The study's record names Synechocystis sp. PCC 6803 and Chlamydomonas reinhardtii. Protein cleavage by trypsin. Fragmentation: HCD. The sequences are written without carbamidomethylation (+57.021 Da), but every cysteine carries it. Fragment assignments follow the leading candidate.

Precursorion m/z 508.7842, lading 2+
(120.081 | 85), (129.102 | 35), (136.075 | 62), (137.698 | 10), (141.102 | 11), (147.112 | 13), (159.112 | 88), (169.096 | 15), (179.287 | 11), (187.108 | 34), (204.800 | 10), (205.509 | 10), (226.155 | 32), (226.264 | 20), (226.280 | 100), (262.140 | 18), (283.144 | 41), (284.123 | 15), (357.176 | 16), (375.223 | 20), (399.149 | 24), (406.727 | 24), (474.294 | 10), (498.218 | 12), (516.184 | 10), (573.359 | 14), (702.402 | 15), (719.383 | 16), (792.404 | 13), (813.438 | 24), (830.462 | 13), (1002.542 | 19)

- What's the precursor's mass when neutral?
  In daltons, 1015.554, from (m/z − 1.00728) × 2.

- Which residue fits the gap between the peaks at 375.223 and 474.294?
  Observed 99.071, residue mass 99.068, matched to valine (V).

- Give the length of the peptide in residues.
  Number of residues: 9.

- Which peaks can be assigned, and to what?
  y1 at 147.112; y2 at 262.140; y3 at 375.223; y4 at 474.294; y5 at 573.359; y6 at 702.402; y7 at 830.462; b2 at 187.108; y1-H2O at 129.102; y7-NH3 at 813.438; y7-H2O²⁺ at 406.727; b2-H2O at 169.096; a2 at 159.112; VQE internal at 357.176

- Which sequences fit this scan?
  SVQEVVLDK
Chance of being right: 99%
Runners-up: none found

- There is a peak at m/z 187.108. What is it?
  mz=187.108; ion=b2; description=the first 2 residues (SV), charge 1+